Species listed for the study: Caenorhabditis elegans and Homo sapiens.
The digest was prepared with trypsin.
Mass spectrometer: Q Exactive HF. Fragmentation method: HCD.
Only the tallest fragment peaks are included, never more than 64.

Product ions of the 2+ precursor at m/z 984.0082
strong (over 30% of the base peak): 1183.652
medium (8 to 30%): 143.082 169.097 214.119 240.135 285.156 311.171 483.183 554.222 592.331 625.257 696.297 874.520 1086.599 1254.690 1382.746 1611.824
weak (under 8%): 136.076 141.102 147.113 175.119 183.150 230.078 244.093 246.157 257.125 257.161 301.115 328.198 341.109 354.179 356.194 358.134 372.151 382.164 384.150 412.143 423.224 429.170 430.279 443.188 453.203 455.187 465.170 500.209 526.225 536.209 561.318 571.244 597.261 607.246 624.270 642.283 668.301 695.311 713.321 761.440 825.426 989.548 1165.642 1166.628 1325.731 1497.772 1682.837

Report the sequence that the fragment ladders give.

The neutral mass calculated from the precursor m/z 984.0082 and charge 2+ is 1966.002 Da.

Start at 19.018 (water plus a proton) and follow the y series from the C-terminus:
y1 175.119: +156.101 = R
y2 246.157: +71.038 = A
y4 430.279: +184.122 = perhaps A + L/I (order unknown)
y5 561.318: +131.039 = M
y7 761.440: +200.122 = perhaps L/I + S, or T + V (order unknown)
y8 874.520: +113.080 = L/I
y9 989.548: +115.028 = D
y10 1086.599: +97.051 = P
y11 1183.652: +97.053 = P
y12 1254.690: +71.038 = A
y13 1325.731: +71.041 = A
y14 1382.746: +57.015 = G
y15 1497.772: +115.026 = a gap consistent with D
y16 1611.824: +114.052 = N
From the end of the y ladder to the whole peptide (MH+): 355.19 = a gap that this step does not resolve

For the b series, read from the N-terminus and start from a proton (1.007):
b2 143.082: +142.075 = a gap consistent with A + A
b3 214.119: +71.037 = A
b4 285.156: +71.037 = A
b5 356.194: +71.038 = A
b 642.283: +286.089 = a gap that this step does not resolve
b 713.321: +71.038 = A

These steps get as far as <142.075>AAAN<115.026>GAAPPDL<200.122>M<184.122>AR, leaving the gaps open. Read L as L or I.

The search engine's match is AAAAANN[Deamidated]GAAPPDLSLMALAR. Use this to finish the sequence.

AA weighs 142.074, for the gap of 142.075.
N[Deamidated] weighs 115.027, for the gap of 115.026.
SL weighs 200.116, for the gap of 200.122.
AL weighs 184.121, for the gap of 184.122.
Peptide mass: 1965.994 Da (calculated).

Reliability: 98%
Peak labels: internal AP-CO (141.102) | b2 (143.082) | internal AP (169.097) | y1 (175.119) | b3 (214.119) | internal NN[Deamidated] (230.078) | internal AAP (240.135) | internal N[Deamidated]GA (244.093) | y2 (246.157) | internal AAN (257.125) | a4 (257.161) | b4 (285.156) | internal ANN[Deamidated] (301.115) | a5 (328.198) | b5 (356.194) | internal ANN[Deamidated]G (358.134) | internal AANN[Deamidated] (372.151) | internal PPDL (423.224) | y4 (430.279) | y5 (561.318) | y11++ (592.331) | b8-H2O (624.270) | b8-NH3 (625.257) | b8 (642.283) | b9-H2O (695.311) | b9-NH3 (696.297) | b9 (713.321) | y7 (761.440) | y8 (874.520) | y9 (989.548) | y10 (1086.599) | y11-H2O (1165.642) | y11-NH3 (1166.628) | y11 (1183.652) | y12 (1254.690) | y13 (1325.731) | y14 (1382.746) | y15 (1497.772) | y16 (1611.824)